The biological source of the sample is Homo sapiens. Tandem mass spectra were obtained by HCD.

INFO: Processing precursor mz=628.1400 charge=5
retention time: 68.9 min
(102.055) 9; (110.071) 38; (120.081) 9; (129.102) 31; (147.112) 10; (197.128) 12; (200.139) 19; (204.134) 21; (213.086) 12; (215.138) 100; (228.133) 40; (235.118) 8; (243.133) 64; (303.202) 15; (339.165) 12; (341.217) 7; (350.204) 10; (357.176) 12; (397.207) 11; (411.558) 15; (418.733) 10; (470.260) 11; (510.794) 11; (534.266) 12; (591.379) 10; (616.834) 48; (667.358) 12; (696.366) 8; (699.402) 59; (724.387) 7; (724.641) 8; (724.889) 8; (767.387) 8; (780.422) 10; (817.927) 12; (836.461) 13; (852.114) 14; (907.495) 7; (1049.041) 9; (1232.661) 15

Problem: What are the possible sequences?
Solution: IEINLSELKPHIN[Deamidated]GPFTPDLAHPVAEVGK - 0.98

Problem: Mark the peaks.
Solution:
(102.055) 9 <immonium E>; (110.071) 38 <immonium H>; (120.081) 9 <immonium F>; (129.102) 31 <y1-H2O>; (147.112) 10 <y1>; (197.128) 12 <int(PV)>; (200.139) 19 <int(IN-CO)>; (204.134) 21 <y2>; (213.086) 12 <int(PD)>; (215.138) 100 <a2>; (228.133) 40 <int(IN)>; (235.118) 8 <int(PH)>; (243.133) 64 <b2>; (303.202) 15 <y3>; (339.165) 12 <int(EIN-H2O)>; (341.217) 7 <int(INL)>; (350.204) 10 <y7^2>; (357.176) 12 <int(EIN)>; (397.207) 11 <int(PDLA)>; (411.558) 15 <y12^3>; (418.733) 10 <y8^2>; (470.260) 11 <b4>; (510.794) 11 <y10^2>; (534.266) 12 <int(PDLAH)>; (591.379) 10 <?>; (616.834) 48 <y12^2>; (667.358) 12 <y13^2>; (696.366) 8 <?>; (699.402) 59 <y7>; (724.387) 7 <?>; (724.641) 8 <?>; (724.889) 8 <?>; (767.387) 8 <?>; (780.422) 10 <b14^2>; (817.927) 12 <y16^2>; (836.461) 13 <y8>; (852.114) 14 <y24^3>; (907.495) 7 <y9>; (1049.041) 9 <y20^2>; (1232.661) 15 <y12>

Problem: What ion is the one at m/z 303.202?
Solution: Peak at m/z 303.202, assigned y3: the last 3 residues (VGK), charge 1+.

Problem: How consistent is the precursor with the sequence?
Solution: From the calculated m/z, 628.1394, an error of +1.0 ppm follows.

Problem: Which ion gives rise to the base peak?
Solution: That's a2 at m/z 215.138, in other words the first 2 residues (IE), charge 1+, minus CO.

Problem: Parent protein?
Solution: Aconitate hydratase, mitochondrial (ACO2, Q99798), residues 338 to 366.